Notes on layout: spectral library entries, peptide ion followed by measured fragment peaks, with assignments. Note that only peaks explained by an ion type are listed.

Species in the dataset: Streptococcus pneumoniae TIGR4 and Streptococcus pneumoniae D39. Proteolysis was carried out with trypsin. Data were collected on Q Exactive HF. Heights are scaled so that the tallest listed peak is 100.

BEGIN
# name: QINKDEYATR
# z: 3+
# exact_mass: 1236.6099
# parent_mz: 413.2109
- 86.097 (100.0) L/I immonium
- 102.056 (37.2) E immonium
- 136.075 (76.7) Y immonium
- 175.119 (80.1) y1
- 225.126 (23.5) b2-NH3
- 276.168 (33.6) y2
- 347.204 (97.5) y3
- 433.214 (37.4) y7-NH3²⁺
- 510.269 (58.6) y4
- 639.302 (28.4) y5
- 754.334 (22.2) y6
END
ID confidence: 0.99

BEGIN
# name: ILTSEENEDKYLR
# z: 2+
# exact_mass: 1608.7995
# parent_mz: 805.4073
- 175.118 (40.0) y1
- 227.174 (93.1) b2
- 579.359 (79.7) y4
- 692.328 (39.9) y11²⁺
- 748.851 (33.7) y12²⁺
- 937.477 (59.7) y7
- 1066.518 (57.1) y8
- 1195.559 (45.9) y9
- 1282.568 (74.4) y10
- 1383.631 (100.0) y11
END
ID confidence: 0.99